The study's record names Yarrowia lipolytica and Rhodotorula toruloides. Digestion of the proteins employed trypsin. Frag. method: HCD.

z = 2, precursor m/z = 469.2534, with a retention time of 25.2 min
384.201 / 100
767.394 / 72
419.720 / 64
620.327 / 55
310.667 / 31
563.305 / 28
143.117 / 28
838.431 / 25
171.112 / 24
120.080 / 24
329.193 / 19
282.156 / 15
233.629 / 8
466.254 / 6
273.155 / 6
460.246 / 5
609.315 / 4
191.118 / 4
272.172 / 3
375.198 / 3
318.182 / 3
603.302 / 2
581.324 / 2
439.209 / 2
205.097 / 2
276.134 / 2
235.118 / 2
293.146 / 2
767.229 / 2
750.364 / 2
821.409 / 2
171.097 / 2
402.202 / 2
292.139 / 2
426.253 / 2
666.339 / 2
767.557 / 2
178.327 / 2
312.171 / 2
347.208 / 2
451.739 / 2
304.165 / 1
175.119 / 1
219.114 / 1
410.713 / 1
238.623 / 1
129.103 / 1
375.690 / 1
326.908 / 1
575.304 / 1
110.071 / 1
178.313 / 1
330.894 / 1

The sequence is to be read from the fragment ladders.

The precursor ion at m/z 469.2534 carries charge 2+, so its neutral mass is 936.492 Da.

Reading the y ions from the C-terminus, with water plus a proton (19.018) as the start:
y1 175.119: +156.101 = R
y2 272.172: +97.053 = P
y3 329.193: +57.021 = G
y4 466.254: +137.061 = H
y5 563.305: +97.051 = P
y6 620.327: +57.022 = G
y7 767.394: +147.067 = F
y8 838.431: +71.037 = A
Whole peptide (MH+) minus the last y ion: 99.07 = V

The b ladder begins at 1.007 (a proton) and is read from the N-terminus:
b2 171.112: +170.105 = possibly A + V, or G + L/I
b3 318.182: +147.070 = F
b4 375.198: +57.016 = G
b6 609.315: +234.117 = possibly A + Y, or F + S, or H + P
b7 666.339: +57.024 = G
From the final b ion to the whole peptide (MH+ minus water): 253.15 = possibly P + R

Match: VAFGPHGPR, calculated mass 936.493 Da.

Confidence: firm
What each peak is:
mz,ion
175.119,y1+
272.172,y2+
329.193,y3+
466.254,y4+
233.629,y4++
563.305,y5+
282.156,y5++
620.327,y6+
310.667,y6++
767.394,y7+
384.201,y7++
838.431,y8+
419.720,y8++
171.112,b2+
318.182,b3+
375.198,b4+
609.315,b6+
666.339,b7+
603.302,y6-NH3+
750.364,y7-NH3+
375.690,y7-NH3++
821.409,y8-NH3+
143.117,a2+
347.208,a4+
460.246,precursor-H2O++
191.118,int AF-CO
205.097,int FG
219.114,int AF
235.118,int PH
276.134,int AFG
292.139,int GPH
439.209,int FGPH
110.071,imm H
120.080,imm F